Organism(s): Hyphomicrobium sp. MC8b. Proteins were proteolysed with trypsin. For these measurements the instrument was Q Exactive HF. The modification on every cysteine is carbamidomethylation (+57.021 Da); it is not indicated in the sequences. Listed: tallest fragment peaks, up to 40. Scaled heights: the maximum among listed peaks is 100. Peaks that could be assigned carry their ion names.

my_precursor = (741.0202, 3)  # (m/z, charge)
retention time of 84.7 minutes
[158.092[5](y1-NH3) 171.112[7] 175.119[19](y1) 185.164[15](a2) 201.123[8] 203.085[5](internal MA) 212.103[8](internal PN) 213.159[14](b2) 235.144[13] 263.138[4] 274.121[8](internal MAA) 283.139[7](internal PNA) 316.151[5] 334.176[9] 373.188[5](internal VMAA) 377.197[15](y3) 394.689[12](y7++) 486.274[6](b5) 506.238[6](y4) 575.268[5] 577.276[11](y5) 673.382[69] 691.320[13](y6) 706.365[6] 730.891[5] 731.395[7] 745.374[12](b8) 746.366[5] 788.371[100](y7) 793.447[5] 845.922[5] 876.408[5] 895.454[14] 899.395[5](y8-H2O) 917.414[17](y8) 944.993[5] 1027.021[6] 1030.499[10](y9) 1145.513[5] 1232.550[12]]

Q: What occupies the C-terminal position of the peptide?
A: Arginine, symbol R.

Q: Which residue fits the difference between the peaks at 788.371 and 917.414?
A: The peaks are 129.043 apart, matching glutamate (E) with residue mass 129.043.

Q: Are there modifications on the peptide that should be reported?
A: Yep: oxidation on M9.

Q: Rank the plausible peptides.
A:
* LVMAAMAGM(ox)IADLEPNAEAMR 90%
* LVMAAM(ox)AGMIADLEPNAEAMR 5%
These differ only in where the modification sits.

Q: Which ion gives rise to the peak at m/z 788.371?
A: The signal at m/z 788.371 is annotated y7: the last 7 residues (PNAEAMR), charge 1+.

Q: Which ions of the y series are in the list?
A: y1, y3, y4, y5, y6, y7, y8 and y9.